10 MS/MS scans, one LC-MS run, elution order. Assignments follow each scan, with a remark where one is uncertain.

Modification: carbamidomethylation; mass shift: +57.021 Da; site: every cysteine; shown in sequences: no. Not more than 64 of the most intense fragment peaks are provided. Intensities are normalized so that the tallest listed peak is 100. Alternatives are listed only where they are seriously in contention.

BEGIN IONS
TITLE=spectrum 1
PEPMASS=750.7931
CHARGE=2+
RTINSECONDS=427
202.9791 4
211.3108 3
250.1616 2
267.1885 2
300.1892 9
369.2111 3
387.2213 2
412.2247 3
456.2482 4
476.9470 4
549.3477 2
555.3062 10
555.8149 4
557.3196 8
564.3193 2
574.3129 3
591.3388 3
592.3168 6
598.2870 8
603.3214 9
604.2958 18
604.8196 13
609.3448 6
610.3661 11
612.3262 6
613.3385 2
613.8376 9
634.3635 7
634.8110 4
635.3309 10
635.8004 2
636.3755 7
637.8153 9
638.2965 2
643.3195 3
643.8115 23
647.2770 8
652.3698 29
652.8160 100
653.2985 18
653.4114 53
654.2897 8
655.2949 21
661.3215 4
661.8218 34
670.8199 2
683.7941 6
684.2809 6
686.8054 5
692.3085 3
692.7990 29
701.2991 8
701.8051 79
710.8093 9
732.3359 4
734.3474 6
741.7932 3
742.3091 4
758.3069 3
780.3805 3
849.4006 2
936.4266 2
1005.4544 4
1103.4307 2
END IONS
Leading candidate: HR[Label:13C(6)]S[Phospho]SS[Phospho]GSSHSGSR[Label:13C(6)]
Conf.: 0.20
Competing matches: HR[Label:13C(6)]SS[Phospho]S[Phospho]GSSHSGSR[Label:13C(6)], probability 0.10; HR[Label:13C(6)]S[Phospho]SSGSS[Phospho]HSGSR[Label:13C(6)], probability 0.10; HR[Label:13C(6)]S[Phospho]SSGS[Phospho]SHSGSR[Label:13C(6)], probability 0.05
Peak assignments for the first candidate:
y2-18 250.16
b2 300.19
b3-98 369.21
y4 412.22
b4-98 456.25
precursor-98(2+) 701.81
precursor-18(2+) 741.79
y8 780.38
y9-98 849.40
y10-98 936.43
y11-98 1103.43

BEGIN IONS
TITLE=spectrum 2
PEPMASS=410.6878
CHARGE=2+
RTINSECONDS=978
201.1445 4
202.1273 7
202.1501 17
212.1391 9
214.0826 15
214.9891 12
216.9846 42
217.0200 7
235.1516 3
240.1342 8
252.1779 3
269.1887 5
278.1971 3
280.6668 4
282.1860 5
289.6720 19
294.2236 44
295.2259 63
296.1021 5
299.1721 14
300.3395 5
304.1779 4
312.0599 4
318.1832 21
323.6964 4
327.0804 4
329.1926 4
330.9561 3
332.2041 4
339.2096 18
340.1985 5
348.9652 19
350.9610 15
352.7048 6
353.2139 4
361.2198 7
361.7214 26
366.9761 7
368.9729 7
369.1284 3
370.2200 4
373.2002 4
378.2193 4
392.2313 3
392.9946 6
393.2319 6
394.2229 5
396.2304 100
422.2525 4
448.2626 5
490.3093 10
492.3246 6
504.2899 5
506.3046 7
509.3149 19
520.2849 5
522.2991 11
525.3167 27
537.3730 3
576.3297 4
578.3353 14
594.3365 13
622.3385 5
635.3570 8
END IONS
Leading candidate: SGS[Phospho]LGSAR[Label:13C(6)]
Conf.: 0.99
Share of listed intensity explained: 31%
Peak assignments:
b3-98 214.08
y2-17 235.15
y2 252.18
y6-98(2+) 289.67
b3 312.06
y7-98(2+) 318.18
y3 339.21
y4-18 378.22
y4 396.23
y5 509.31
y6-98 578.34
y7-98 635.36

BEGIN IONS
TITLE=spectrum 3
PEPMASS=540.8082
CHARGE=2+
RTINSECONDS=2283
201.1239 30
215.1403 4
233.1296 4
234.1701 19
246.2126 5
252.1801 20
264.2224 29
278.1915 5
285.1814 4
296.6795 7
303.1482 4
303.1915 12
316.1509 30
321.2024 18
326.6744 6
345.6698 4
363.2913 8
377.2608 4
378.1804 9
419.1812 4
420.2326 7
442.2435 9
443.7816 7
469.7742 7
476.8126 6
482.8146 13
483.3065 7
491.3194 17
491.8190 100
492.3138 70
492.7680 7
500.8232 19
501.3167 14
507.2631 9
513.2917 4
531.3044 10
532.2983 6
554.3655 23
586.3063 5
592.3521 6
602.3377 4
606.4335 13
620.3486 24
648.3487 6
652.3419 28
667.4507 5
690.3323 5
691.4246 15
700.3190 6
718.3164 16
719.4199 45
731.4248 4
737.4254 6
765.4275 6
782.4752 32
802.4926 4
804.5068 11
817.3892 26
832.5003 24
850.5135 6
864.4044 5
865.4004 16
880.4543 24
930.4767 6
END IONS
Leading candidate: R[Label:13C(6)]TSS[Phospho]SIVLK[Label:2H(4)]
Conf.: 0.45
Competing matches: R[Label:13C(6)]TS[Phospho]SSIVLK[Label:2H(4)], probability 0.30; R[Label:13C(6)]T[Phospho]SSSIVLK[Label:2H(4)], probability 0.10; R[Label:13C(6)]TSSS[Phospho]IVLK[Label:2H(4)], probability 0.10
Peak assignments for the first candidate:
y2-18 246.21
y2 264.22
y3 363.29
b4-98 420.23
precursor-98(2+) 491.82
b5-98 507.26
precursor-17(2+) 532.30
b6-98 620.35
b6-18 700.32
b7-98 719.42
b7 817.39
b8-98 832.50
b8 930.48

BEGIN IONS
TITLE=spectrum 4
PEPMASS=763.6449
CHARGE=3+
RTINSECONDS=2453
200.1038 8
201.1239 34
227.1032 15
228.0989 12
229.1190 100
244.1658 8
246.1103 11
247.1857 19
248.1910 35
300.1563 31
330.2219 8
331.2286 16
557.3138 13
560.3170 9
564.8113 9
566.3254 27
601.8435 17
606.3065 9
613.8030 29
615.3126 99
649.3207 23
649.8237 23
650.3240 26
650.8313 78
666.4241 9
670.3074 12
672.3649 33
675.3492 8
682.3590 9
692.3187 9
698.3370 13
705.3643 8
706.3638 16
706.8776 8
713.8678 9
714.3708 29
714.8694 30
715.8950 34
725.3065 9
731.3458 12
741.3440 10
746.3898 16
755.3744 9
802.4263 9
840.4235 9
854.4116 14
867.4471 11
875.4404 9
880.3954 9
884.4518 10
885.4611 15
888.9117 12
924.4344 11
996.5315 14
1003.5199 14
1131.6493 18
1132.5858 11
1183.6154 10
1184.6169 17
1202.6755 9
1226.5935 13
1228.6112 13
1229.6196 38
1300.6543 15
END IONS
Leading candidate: SGTAS[Phospho]GGS[Phospho]T[Phospho]PHLGGPGPGRPSSK
Conf.: 0.35
Competing matches: S[Phospho]GTASGGS[Phospho]T[Phospho]PHLGGPGPGRPSSK, probability 0.10
Peak assignments for the first candidate:
b3-18 228.10
b3 246.11
y5-17 557.31
y13-17(2+) 615.31
y14(2+) 672.36
y15-98(2+) 713.87
y18-98(2+) 854.41
y11 996.53
y13-17 1229.62

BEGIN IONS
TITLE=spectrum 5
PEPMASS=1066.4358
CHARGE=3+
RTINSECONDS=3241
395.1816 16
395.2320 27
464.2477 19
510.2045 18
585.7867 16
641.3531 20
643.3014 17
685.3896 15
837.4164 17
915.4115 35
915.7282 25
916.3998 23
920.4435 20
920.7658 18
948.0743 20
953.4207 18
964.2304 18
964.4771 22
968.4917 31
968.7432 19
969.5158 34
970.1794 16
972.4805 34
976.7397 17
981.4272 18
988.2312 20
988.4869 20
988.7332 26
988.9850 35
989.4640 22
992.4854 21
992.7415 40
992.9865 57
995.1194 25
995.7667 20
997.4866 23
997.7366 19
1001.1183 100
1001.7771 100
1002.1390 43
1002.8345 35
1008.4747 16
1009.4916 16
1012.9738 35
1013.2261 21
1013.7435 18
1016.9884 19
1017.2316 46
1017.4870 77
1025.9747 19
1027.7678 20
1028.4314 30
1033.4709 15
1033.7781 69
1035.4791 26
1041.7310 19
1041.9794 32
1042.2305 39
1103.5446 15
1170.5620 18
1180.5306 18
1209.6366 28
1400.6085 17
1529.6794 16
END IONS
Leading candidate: WAHDK[Label:2H(4)]FS[Phospho]GEEGEIEDDES[Phospho]GTENR[Label:13C(6)]EEK[Label:2H(4)]
Conf.: 0.80
Competing matches: WAHDK[Label:2H(4)]FS[Phospho]GEEGEIEDDESGT[Phospho]ENR[Label:13C(6)]EEK[Label:2H(4)], probability 0.10
Peak assignments for the first candidate:
b3 395.18
b4 510.20
y10-98(2+) 585.79
y11-98(2+) 643.30
y5 685.39
b16-98(2+) 916.40
y8 972.48
y17(2+) 1028.43
precursor-98(3+) 1033.78
y10-98 1170.56
y12-98 1400.61
y13-98 1529.68

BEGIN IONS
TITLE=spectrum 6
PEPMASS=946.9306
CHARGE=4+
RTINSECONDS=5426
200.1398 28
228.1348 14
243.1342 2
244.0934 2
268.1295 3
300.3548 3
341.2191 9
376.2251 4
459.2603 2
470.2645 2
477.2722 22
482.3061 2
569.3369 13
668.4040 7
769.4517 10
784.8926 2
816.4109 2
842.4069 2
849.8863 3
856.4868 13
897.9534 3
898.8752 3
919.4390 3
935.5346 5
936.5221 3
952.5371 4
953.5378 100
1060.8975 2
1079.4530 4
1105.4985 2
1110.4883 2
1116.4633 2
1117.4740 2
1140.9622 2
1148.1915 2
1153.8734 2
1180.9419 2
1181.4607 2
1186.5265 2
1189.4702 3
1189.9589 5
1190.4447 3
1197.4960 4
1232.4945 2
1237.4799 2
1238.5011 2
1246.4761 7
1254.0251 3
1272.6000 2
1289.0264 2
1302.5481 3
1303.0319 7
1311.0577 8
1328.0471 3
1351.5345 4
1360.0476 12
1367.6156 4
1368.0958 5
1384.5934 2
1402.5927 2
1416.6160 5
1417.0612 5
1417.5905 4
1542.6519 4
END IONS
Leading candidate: NLLEENFEEHSMS[Phospho]PER[Label:13C(6)]EM[Oxidation]GNENIPSTVSTISR[Label:13C(6)]
Conf.: 0.65
Competing matches: NLLEENFEEHS[Phospho]MSPER[Label:13C(6)]EM[Oxidation]GNENIPSTVSTISR[Label:13C(6)], probability 0.20; NLLEENFEEHSM[Oxidation]S[Phospho]PER[Label:13C(6)]EMGNENIPSTVSTISR[Label:13C(6)], probability 0.05
Peak assignments for the first candidate:
a2 200.14
b2 228.13
internal LE 243.13
internal EN 244.09
b3 341.22
y7-18(2+) 376.23
b4 470.26
y9(2+) 477.27
y4 482.31
y5 569.34
y6 668.40
y7 769.45
b7-18 842.41
y8 856.49
y9-18 935.53
y9 953.54
b17(2+) 1079.45
y30(3+) 1186.53
b20(2+) 1238.50
b21-98(2+) 1254.03
b21(2+) 1303.03
b22-98(2+) 1311.06
b22-17(2+) 1351.53
b22(2+) 1360.05
b13-98 1542.65

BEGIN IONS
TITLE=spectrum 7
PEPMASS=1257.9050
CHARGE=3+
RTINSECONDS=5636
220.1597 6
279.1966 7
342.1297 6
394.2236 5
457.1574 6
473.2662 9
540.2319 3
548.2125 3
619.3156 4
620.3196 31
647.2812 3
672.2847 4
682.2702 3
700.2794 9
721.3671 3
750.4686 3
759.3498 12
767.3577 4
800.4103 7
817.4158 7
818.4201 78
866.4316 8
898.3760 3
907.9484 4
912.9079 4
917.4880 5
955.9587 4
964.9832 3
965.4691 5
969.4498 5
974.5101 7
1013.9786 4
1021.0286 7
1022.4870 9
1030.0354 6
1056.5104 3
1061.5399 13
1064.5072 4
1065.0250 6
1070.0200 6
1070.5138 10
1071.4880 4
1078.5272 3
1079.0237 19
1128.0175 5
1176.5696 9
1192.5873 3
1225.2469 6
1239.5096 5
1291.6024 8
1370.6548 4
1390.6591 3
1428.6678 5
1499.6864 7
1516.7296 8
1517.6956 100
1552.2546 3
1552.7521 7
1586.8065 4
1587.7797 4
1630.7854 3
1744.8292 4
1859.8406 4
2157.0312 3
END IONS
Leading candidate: SK[Label:2H(4)]PSS[Phospho]PVVS[Phospho]EK[Label:2H(4)]EFNLDDNIPEDDSGVPTPEDAGK[Label:2H(4)]
Conf.: 0.75
Competing matches: SK[Label:2H(4)]PS[Phospho]SPVVS[Phospho]EK[Label:2H(4)]EFNLDDNIPEDDSGVPTPEDAGK[Label:2H(4)], probability 0.20
Peak assignments for the first candidate:
b2 220.16
y3 279.20
internal PED 342.13
y4 394.22
internal PEDD 457.16
b5-98 473.27
internal PTPED 540.23
internal PSS[Phospho]PV 548.21
y6 620.32
internal PSS[Phospho]PVV 647.28
y7 721.37
y15(2+) 759.35
b7 767.36
y8-18 800.41
y8 818.42
b8 866.43
b16-98(2+) 907.95
y9 917.49
y10 974.51
b18-98(2+) 1022.49
y11 1061.54
b10-98 1064.51
b19-98(2+) 1079.02
b19(2+) 1128.02
y12 1176.57
precursor-98(3+) 1225.25
y13 1291.60
b26-98(2+) 1428.67
y15-18 1499.69
y15 1517.70
y29-98(2+) 1552.25
y29-98(2+) M+1 1552.75
y16 1630.79
y17 1744.83
y18 1859.84
b19-98 2157.03

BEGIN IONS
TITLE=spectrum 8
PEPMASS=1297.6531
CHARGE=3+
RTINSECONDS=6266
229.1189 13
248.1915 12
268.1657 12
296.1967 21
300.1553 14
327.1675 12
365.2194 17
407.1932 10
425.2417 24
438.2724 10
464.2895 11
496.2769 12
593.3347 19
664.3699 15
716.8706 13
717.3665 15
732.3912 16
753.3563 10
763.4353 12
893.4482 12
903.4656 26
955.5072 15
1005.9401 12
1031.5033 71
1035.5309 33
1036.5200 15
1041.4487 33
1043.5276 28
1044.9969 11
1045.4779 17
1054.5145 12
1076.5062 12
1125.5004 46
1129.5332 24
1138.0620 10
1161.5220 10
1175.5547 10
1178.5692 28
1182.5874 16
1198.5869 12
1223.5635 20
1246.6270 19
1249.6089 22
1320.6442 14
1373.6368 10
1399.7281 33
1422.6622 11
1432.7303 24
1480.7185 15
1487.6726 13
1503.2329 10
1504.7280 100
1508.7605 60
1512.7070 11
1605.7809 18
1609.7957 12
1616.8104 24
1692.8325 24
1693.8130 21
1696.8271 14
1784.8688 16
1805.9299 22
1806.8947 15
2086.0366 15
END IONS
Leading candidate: SLSPILPGR[Label:13C(6)]HS[Phospho]PAPPPDPGFPAPSPPPADSPSEGFSLK[Label:2H(4)]
Conf.: 0.30
Competing matches: S[Phospho]LSPILPGR[Label:13C(6)]HSPAPPPDPGFPAPSPPPADSPSEGFSLK[Label:2H(4)], probability 0.25
Peak assignments for the first candidate:
internal LPG 268.17
internal PPPD 407.19
b9(2+) 464.29
y14(2+) 716.87
y14(2+) M+1 717.37
b17(2+) 903.47
y9 955.51
y21(2+) 1043.53
b22(2+) 1138.06
y25(2+) 1246.63
b13 1399.73
y14 1432.73
b30-18(2+) 1503.23
y16 1616.81
b17 1805.93
y21 2086.04

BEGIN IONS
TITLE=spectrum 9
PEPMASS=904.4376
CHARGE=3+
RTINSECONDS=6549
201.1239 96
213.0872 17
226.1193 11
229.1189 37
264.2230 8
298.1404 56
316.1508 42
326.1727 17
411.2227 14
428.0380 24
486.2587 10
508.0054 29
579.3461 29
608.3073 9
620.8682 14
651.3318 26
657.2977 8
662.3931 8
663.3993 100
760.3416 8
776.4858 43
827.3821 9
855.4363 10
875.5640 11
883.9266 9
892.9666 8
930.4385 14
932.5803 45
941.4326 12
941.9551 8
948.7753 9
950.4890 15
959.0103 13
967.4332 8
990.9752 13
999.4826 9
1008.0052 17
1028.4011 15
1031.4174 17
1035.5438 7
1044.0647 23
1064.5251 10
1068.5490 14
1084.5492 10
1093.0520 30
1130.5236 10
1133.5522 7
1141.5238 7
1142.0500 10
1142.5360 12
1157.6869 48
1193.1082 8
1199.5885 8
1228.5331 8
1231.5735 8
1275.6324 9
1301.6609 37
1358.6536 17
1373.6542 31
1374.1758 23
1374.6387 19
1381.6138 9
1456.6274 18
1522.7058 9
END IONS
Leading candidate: DLSLGLDDS[Phospho]R[Label:13C(6)]TNT[Phospho]PQGVLPSSQLK[Label:2H(4)]
Conf.: 0.70
Competing matches: DLSLGLDDSR[Label:13C(6)]T[Phospho]NT[Phospho]PQGVLPSSQLK[Label:2H(4)], probability 0.25
Peak assignments for the first candidate:
a2 201.12
internal PQ 226.12
b2 229.12
y2 264.22
b3-18 298.14
b3 316.15
b4-18 411.22
b5 486.26
y11(2+) 579.35
y12-98(2+) 620.87
y6 663.40
y7 776.49
y8 875.56
y16-98(2+) 892.97
y9 932.58
y16(2+) 941.96
y17-98(2+) 950.49
y17(2+) 999.48
y18-98(2+) 1008.01
y20-98(2+) 1093.05
y20(2+) 1142.05
y11 1157.69
y22-98(2+) 1193.11
b12-98 1275.63
b13-98 1456.63

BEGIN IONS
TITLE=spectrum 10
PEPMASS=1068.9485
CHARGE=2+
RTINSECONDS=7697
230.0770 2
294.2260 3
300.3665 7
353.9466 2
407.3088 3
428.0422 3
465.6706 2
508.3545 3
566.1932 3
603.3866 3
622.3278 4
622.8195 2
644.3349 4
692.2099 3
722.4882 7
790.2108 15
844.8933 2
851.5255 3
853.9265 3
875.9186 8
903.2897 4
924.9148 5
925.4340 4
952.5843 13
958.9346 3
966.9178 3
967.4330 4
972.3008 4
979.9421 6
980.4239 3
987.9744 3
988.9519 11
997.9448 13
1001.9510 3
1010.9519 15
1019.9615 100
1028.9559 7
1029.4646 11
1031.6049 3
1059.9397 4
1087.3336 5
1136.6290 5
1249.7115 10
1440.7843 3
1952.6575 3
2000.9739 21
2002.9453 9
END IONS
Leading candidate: MDNY[Phospho]ADLS[Phospho]DTELTTLLR[Label:13C(6)]
Conf.: 0.99
Share of listed intensity explained: 51%
Peak assignments:
internal DN 230.08
y2 294.23
y3 407.31
y4 508.35
y6 722.49
b6 790.21
y7 851.53
b7 903.29
y8 952.58
b8-98 972.30
precursor-98(2+) 1019.96
precursor-18(2+) 1059.94
b9-98 1087.33
y10-98 1136.63
y11-98 1249.71

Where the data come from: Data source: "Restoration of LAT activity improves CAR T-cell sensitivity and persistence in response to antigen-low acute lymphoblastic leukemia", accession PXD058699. The sample comes from Homo sapiens. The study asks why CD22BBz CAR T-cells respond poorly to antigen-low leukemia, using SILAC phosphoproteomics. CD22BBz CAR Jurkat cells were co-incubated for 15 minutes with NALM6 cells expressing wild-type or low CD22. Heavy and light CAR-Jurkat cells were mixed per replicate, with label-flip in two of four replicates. Conditions of this sample: strain: Jurkat (CD22BBz CAR clone) co-incubated with NALM6; material: cells; time: 15 min co-incubation; extract: phosphopeptides (TiO2 and Fe-NTA enrichment); fraction: high pH fraction 11. Proteins were proteolysed with trypsin. MS/MS on Q Exactive HF-X, fragmentation by HCD.